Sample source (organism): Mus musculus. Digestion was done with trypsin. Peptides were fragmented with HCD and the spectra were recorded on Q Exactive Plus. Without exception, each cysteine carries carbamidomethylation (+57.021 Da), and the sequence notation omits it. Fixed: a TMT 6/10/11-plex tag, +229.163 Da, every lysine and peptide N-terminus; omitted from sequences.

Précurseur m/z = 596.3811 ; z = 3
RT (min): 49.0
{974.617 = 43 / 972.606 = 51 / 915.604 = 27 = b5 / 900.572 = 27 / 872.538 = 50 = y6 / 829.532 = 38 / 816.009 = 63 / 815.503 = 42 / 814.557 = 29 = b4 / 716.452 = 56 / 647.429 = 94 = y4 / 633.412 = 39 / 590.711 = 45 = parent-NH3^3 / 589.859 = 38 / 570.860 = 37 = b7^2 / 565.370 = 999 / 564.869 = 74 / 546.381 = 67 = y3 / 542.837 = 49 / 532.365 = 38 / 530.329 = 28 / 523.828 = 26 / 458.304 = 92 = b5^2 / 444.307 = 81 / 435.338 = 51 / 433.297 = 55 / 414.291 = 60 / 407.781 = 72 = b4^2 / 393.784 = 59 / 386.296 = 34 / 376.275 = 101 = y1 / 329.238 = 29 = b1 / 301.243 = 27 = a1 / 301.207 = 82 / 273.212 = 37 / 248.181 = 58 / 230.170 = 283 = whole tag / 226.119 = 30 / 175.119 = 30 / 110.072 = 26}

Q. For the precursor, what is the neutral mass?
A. Taking the proton mass 1.00728 off the m/z and then multiplying by 3 gives 1786.121 Da.

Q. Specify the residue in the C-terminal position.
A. Lysine (K)

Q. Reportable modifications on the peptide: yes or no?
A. No modifications to list.

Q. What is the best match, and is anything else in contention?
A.
  VKGATPQTGLK [almost certain]

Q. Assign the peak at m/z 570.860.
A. The peak at m/z 570.860 comes from b7^2, that is, the first 7 residues (VKGATPQ), charge 2+.

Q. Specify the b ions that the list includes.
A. b1, b4, b5 and b7.